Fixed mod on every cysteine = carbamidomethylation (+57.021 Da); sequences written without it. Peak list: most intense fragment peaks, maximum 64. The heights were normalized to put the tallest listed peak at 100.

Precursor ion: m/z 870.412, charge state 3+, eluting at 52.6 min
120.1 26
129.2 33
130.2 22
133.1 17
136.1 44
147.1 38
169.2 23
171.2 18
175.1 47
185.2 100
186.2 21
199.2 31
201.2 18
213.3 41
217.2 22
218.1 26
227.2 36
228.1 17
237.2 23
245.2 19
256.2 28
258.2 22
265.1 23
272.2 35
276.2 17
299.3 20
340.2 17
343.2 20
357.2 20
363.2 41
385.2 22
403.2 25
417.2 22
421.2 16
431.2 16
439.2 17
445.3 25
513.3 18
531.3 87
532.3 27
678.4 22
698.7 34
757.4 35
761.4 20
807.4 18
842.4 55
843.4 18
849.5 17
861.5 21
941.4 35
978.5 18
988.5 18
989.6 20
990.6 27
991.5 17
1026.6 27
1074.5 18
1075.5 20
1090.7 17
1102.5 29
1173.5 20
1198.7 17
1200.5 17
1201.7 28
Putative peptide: no reliable match
Observed mass: 2608.214 Da

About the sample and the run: Sample from Escherichia coli. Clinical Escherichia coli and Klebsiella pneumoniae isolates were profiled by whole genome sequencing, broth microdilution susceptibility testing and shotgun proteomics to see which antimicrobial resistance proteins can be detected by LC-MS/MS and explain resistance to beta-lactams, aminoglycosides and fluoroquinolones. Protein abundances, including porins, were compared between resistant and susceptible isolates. Sample conditions: material: cell pellet; medium: Mueller-Hinton II broth; time: overnight culture. The protease used was trypsin. Instrument used: Orbitrap Fusion Lumos. Fragmentation used: HCD. The fragment scans are low resolution (about ±0.5 m/z).